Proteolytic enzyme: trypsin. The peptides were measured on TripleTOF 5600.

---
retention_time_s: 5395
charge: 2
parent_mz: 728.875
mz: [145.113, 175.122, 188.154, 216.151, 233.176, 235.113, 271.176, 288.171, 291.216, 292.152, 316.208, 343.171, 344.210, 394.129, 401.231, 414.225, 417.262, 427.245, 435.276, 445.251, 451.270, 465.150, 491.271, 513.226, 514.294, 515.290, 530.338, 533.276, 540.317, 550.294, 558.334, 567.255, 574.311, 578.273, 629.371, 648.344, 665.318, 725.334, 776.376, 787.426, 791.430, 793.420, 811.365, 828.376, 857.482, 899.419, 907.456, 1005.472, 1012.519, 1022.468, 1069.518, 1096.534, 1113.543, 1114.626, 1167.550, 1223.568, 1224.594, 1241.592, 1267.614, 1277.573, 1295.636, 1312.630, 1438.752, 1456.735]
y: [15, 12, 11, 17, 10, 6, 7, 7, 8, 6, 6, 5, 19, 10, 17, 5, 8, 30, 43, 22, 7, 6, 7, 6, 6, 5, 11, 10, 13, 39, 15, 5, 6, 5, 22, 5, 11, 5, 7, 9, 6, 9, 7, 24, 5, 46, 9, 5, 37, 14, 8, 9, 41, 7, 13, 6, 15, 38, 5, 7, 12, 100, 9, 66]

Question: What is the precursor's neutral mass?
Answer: 1455.735 Da. Working: subtract the proton mass 1.00728 from the m/z, then multiply by 2.

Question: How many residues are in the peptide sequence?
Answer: 11 residues in total.

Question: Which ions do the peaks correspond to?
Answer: y(1) +R at 175.122, y(3) +FI at 435.276, y(4) +D at 550.294, y(5) +D at 665.318, y(6) +Y at 828.376, y(7) +A at 899.419, y(8) +I at 1012.519, y(9) +T at 1113.543, y(10) +Q at 1241.592, b(2) +(itraq4)-AQ at 344.210, b(3) +T at 445.251, b(4) +I at 558.334, b(5) +A at 629.371, b(7) +YD at 907.456, b(8) +D at 1022.468, y(2)-NH3 at 271.176, y(4)-NH3 at 533.276, y(6)-NH3 at 811.365, y(9)-NH3 at 1096.534, y(10)-NH3 at 1224.594, b(3)-H2O at 427.245, b(4)-H2O at 540.317, b(8)-NH3 at 1005.472, a(1) at 188.154, a(2) at 316.208, a(3) at 417.262, a(4) at 530.338

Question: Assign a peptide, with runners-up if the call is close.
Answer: (itraq4)-AQTIAYDDFIR
Probability: 99%

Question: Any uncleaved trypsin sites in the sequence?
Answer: The peptide contains none.

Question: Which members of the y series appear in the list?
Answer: y1, y3, y4, y5, y6, y7, y8, y9 and y10.

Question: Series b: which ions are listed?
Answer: b2, b3, b4, b5, b7 and b8.

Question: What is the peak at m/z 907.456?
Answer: The signal at m/z 907.456 is annotated b(7): the first 7 residues (AQTIAYD), charge 1+.